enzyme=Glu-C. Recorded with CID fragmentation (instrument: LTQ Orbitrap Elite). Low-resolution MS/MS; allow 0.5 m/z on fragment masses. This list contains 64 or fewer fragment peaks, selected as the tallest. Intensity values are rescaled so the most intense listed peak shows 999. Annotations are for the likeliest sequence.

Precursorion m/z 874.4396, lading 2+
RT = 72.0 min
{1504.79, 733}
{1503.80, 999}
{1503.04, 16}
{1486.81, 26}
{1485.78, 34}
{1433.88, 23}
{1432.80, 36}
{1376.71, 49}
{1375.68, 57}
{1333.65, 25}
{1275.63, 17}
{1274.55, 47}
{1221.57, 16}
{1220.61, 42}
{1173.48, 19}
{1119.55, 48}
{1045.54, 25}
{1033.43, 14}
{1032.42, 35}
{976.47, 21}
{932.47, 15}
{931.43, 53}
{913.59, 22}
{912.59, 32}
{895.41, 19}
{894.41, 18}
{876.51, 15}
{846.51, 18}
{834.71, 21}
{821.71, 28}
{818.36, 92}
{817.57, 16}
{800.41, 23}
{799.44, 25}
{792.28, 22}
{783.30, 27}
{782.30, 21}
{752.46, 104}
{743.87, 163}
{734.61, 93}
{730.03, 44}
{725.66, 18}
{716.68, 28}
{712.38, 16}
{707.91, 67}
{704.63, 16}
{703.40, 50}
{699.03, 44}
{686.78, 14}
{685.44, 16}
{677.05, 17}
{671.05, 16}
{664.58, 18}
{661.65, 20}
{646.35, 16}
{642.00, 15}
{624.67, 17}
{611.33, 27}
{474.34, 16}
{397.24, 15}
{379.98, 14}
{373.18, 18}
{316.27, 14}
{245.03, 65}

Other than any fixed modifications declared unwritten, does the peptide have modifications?
Nope.

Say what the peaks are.
373.18 is y4 | 703.40 is y7 | 818.36 is y8 | 931.43 is y9 | 1032.42 is y10 | 1119.55 is y11 | 1220.61 is y12 | 1333.65 is y13 | 1045.54 is b11 | 1274.55 is b13 | 1375.68 is b14 | 1432.80 is b15 | 1503.80 is b16 | 752.46 is b16++ | 611.33 is b7-H2O | 799.44 is b9-H2O | 912.59 is b10-H2O | 1485.78 is b16-H2O | 743.87 is b16-NH3++ or b16-H2O++ | 913.59 is b10-H2O isotope | 932.47 is y9 isotope | 1033.43 is y10 isotope | 1221.57 is y12 isotope | 1275.63 is b13 isotope | 1376.71 is b14 isotope | 1433.88 is b15 isotope | 1504.79 is b16 isotope

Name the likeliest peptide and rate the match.
SANAALTSTIDKTTGAPE
How sure: secure

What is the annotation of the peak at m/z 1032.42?
It is y10 at m/z 1032.42: the last 10 residues (TIDKTTGAPE), charge 1+.

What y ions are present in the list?
y4, y7, y8, y9, y10, y11, y12 and y13.

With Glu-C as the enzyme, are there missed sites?
Zero missed sites.